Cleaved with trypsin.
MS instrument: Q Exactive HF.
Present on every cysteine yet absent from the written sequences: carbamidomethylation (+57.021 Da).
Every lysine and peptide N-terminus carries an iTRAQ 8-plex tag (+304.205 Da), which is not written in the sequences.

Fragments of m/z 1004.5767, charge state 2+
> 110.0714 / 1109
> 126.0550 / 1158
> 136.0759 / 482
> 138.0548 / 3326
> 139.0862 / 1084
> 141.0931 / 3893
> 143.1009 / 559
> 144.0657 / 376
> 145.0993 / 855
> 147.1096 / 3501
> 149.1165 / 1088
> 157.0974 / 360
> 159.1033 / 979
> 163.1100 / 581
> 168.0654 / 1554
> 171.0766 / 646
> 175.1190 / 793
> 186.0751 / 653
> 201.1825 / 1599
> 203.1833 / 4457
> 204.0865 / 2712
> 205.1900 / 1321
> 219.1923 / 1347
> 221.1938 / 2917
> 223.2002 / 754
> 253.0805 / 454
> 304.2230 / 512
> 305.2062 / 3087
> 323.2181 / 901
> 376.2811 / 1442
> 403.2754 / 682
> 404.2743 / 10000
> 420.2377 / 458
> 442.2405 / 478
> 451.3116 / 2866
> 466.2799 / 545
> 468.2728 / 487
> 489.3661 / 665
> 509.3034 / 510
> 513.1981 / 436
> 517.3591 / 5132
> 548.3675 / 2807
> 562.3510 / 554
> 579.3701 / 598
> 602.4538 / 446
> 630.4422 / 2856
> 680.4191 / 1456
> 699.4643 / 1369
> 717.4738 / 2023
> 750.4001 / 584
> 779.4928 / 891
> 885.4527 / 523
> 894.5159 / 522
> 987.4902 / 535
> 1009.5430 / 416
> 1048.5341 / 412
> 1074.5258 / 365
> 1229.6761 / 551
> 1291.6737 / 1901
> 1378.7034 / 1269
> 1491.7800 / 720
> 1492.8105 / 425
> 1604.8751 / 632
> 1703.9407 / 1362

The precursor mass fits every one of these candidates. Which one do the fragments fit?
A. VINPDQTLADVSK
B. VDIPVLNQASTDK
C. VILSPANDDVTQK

Choice C, VILSPANDDVTQK. The b and y ions that match come to 5 for A, 3 for B and 15 for C.

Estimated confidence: very high, 99%
Assigned peaks:
451.3116	y1
579.3701	y2
680.4191	y3
779.4928	y4
894.5159	y5
1009.5430	y6
1291.6737	y9
1378.7034	y10
1491.7800	y11
1604.8751	y12
404.2743	b1
517.3591	b2
630.4422	b3
717.4738	b4
1229.6761	b9
562.3510	y2-NH3
699.4643	b4-H2O
376.2811	a1
489.3661	a2
602.4538	a3